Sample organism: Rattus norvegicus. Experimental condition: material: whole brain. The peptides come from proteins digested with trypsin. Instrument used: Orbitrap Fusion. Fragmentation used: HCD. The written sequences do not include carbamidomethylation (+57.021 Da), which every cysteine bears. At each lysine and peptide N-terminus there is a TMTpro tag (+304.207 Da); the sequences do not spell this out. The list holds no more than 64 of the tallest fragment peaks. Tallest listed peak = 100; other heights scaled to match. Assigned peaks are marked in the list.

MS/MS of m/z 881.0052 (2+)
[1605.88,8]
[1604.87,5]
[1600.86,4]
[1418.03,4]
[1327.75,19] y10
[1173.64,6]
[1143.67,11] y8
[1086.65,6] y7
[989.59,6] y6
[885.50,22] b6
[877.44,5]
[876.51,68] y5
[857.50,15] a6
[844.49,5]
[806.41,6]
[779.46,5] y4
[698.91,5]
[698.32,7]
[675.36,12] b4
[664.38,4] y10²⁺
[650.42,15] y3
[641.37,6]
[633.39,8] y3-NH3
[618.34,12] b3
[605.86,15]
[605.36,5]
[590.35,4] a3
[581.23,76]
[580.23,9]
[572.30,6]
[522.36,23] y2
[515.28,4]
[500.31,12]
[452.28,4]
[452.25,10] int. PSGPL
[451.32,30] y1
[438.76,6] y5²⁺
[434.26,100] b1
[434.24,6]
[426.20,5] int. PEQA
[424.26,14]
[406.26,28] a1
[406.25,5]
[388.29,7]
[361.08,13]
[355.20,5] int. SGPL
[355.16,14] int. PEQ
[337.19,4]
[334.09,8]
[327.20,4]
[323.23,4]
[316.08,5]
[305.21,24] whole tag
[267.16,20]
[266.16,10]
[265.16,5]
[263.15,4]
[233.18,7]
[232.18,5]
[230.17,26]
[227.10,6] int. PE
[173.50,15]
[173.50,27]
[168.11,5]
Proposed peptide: EPSGPLPEQAK
ID confidence: confident, 99%
Could also be: -
Calculated mass: 1759.9965 Da; Error: -0.4 ppm; Explained intensity: 54%; Backbone bonds with an ion: 9 of 10; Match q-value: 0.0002; Taxon: Rattus norvegicus; Order taken from the database: P2-S3